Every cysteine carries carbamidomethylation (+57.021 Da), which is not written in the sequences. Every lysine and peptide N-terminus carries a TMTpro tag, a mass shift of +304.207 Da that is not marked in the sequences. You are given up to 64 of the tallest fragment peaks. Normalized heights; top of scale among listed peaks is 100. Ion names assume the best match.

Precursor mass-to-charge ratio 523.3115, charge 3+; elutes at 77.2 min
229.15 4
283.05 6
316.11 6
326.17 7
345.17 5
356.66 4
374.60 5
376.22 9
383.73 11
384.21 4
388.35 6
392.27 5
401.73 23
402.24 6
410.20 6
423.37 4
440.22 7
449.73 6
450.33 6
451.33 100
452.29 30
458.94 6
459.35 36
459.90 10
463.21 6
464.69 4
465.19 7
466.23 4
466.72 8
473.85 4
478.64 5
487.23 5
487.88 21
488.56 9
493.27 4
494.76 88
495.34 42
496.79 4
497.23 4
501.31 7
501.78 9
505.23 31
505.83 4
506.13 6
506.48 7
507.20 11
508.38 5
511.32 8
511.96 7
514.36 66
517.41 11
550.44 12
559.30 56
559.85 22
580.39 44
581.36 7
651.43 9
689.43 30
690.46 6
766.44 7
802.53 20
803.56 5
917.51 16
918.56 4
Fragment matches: 451.33 = y1 +K, 580.39 = y2 +E, 651.43 = y3 +A, 766.44 = y4 +D, 383.73 = y4 2+, 689.43 = b4, 802.53 = b5 +L, 401.73 = b5 2+, 917.51 = b6 +D, 459.35 = b6 2+, 494.76 = b7 2+ +A, 559.30 = b8 2+ +E, 550.44 = b8-H2O 2+, 517.41 = precursor-H2O 3+, 452.29 = y1 13C, 581.36 = y2 13C, 690.46 = b4 13C, 803.56 = b5 13C, 918.56 = b6 13C
Best hit: LGDVLDAEK - high
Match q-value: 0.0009
From protein: ThiJ/PfpI family protein (KY5_4272c, A0A291QBW5)
Location: 169-177
Neutral mass: 1566.913 Da
Stretches of unproven order: L1-V4

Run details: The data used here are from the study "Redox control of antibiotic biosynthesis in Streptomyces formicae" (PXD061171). In terms of species, the sample is from Streptomyces formicae. The sample: material: whole-cell biomass; medium: SFM agar; time: 5 days growth. Proteins were digested with trypsin. Which instrument and fragmentation? Orbitrap Eclipse and CID. Fragment tolerance: 0.5 m/z.